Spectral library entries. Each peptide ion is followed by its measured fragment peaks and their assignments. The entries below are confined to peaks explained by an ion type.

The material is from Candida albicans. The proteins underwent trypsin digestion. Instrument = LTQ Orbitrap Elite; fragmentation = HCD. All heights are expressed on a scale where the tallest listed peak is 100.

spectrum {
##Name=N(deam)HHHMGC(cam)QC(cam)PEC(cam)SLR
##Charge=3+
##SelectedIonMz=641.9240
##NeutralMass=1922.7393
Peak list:
101.072|19 imm Q
102.056|23 imm E
104.054|44 imm M
110.072|68 imm H
133.044|24 imm C(cam)
175.120|23 y1
225.100|20 a2
253.094|10 b2
381.186|13 y6++
438.161|10 b7++
493.182|10 b8-H2O++
502.190|11 b8++
535.268|23 y4
664.313|15 y5
761.365|100 y6
921.394|19 y7
}
Chance of being right: 95%

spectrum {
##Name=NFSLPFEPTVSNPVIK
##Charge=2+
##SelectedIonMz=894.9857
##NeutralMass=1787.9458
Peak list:
120.082|39 imm F
129.103|10 y1-H2O
130.087|6 y1-NH3
147.114|9 y1
169.135|10 internal PV-CO
171.114|4 internal PT-CO
173.130|5 internal SL-CO
183.150|8 internal LP-CO
197.130|7 internal PV
199.109|5 internal PT
201.125|7 internal SL
211.145|7 internal LP
217.135|16 internal PF-CO
234.125|42 a2
245.093|12 b2-NH3
245.130|18 internal PF
260.199|7 y2
262.120|62 b2
331.142|100 b3-H2O
349.152|20 b3
374.173|23 internal PFE
398.205|4 internal VSNP
444.227|8 b4-H2O
456.321|19 y4
499.253|5 internal PTVSN
657.399|11 y6
664.370|5 y12++
671.343|4 internal PFEPTV
954.567|39 y9
1083.611|7 y10
1230.679|4 y11
1327.735|43 y12
}
Chance of being right: 99%

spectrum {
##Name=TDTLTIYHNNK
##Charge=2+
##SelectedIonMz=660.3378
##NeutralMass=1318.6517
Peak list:
101.108|7 imm K
110.072|29 imm H
129.103|81 y1-H2O
130.087|14 y1-NH3
136.076|17 imm Y
147.114|22 y1
187.145|43 internal TL-CO
189.088|34 a2
215.140|22 internal TL
217.083|100 b2
252.110|14 internal HN
261.157|12 y2
298.178|10 internal TLT-H2O
300.121|52 b3-H2O
301.128|18 internal YH
316.189|7 internal TLT
318.131|58 b3
358.172|10 y3-NH3
375.201|30 y3
413.205|14 b4-H2O
414.213|8 internal IYH
495.234|13 y4-NH3
512.260|44 y4
514.256|14 b5-H2O
658.299|10 y5-NH3
675.325|49 y5
788.408|28 y6
872.433|11 y7-NH3
889.457|63 y7
1002.539|16 y8
1103.591|10 y9
}
Chance of being right: 99%

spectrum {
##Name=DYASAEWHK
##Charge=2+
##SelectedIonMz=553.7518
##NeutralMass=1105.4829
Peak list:
102.056|5 imm E
110.072|32 imm H
129.103|30 y1-H2O
130.087|15 y1-NH3
136.076|38 imm Y
147.114|29 y1
159.093|10 imm W
251.104|100 a2
266.163|9 y2-H2O
279.099|25 b2
284.171|19 y2
470.255|7 y3
670.335|7 y5
757.366|13 y6
828.404|17 y7
}
Chance of being right: 99%

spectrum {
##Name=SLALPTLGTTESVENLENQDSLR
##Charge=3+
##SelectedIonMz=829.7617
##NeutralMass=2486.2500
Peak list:
102.056|23 imm E
173.130|52 a2
175.120|16 y1
201.125|86 b2
272.162|100 b3
357.252|7 a4
375.238|19 y3
385.248|10 b4
490.265|10 y4
601.303|9 y5-NH3
618.327|9 y5
732.367|30 y6
861.411|41 y7
974.499|11 y8
1088.542|19 y9
1217.586|19 y10
1316.655|7 y11
1403.685|9 y12
}
Chance of being right: 99%

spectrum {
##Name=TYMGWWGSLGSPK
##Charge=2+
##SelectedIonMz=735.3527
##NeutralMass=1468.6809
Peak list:
104.054|20 imm M
129.103|24 y1-H2O
130.087|11 y1-NH3
136.077|41 imm Y
147.114|22 y1
159.093|70 imm W
201.125|11 internal SL
226.155|6 y2-H2O
237.125|100 a2
244.167|26 y2
265.120|34 b2
331.200|6 y3
388.221|7 y4
645.361|26 y7
831.442|22 y8
1074.546|17 y10
1205.587|12 y11
}
Chance of being right: 99%